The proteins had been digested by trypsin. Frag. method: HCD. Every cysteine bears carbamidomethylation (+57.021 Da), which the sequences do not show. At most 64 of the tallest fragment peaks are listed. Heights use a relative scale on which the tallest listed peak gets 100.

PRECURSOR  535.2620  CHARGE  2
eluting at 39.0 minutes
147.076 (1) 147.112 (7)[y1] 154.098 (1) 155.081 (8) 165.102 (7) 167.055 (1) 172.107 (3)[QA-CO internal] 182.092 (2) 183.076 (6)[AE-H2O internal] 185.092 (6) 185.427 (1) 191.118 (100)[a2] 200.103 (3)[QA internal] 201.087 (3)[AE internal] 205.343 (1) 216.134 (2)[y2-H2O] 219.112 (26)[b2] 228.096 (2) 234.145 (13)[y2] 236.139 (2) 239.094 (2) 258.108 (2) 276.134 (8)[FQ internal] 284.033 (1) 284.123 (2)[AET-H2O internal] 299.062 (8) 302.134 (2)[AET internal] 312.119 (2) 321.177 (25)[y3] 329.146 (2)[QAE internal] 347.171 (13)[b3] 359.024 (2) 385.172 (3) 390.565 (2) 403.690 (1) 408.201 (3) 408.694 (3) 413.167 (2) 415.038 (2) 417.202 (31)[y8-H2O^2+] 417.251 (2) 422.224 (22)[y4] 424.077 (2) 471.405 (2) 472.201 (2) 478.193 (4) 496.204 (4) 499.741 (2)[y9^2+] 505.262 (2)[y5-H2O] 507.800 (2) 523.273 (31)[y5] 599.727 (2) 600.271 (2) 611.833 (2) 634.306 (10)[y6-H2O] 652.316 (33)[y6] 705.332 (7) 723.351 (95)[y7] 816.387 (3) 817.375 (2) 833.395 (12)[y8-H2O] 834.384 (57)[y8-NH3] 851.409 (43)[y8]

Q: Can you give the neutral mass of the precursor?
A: M = (m/z − 1.00728) × 2 = 1068.509 Da.

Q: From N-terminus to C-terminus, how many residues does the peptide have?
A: It has 10 residues.

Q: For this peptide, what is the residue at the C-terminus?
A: K (lysine).

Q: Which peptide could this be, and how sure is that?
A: AFQAETTSSK (confidence 99%)